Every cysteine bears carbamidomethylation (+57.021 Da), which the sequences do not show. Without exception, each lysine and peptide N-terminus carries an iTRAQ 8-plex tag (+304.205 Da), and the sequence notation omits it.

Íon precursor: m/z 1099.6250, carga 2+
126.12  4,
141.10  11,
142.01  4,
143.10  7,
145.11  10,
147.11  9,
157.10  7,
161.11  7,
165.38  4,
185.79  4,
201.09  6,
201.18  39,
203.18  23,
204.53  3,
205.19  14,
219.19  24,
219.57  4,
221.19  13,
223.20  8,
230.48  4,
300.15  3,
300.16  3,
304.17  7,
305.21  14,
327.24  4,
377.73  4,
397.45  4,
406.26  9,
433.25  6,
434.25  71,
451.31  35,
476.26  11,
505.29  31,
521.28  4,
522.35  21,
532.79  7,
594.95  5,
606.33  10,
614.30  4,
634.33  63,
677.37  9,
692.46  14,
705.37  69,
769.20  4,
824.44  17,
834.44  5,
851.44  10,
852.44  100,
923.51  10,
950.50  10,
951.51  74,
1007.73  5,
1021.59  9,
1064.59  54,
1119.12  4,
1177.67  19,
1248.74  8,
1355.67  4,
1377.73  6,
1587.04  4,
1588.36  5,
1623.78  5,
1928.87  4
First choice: EAEAFVLLAEEGIAK, almost certain, 99%
Modifications: only the fixed ones; Formula: C86[13C]14H164N22[15N]2O30; Calculated monoisotopic mass: 2197.2456 Da; Error: -4.6 ppm; Explained intensity: 66%; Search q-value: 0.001; Species: Phaeodactylum tricornutum; Neutral mass: 2197.235 Da
Peaks accounted for: 451.31 = y1+, 522.35 = y2+, 692.46 = y4+, 1021.59 = y7+, 434.25 = b1+, 505.29 = b2+, 634.33 = b3+, 705.37 = b4+, 852.44 = b5+, 951.51 = b6+, 1064.59 = b7+, 1177.67 = b8+, 1377.73 = b10+, 834.44 = b5-H2O+, 406.26 = a1+, 606.33 = a3+, 677.37 = a4+, 824.44 = a5+, 923.51 = a6+, 201.09 = internal AE, 305.21 = tag ion

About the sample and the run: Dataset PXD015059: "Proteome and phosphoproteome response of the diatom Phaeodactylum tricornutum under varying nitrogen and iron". Sample species: Phaeodactylum tricornutum. Conditions of this sample: material: cells. Digested with trypsin. These spectra were measured on LTQ Orbitrap Velos.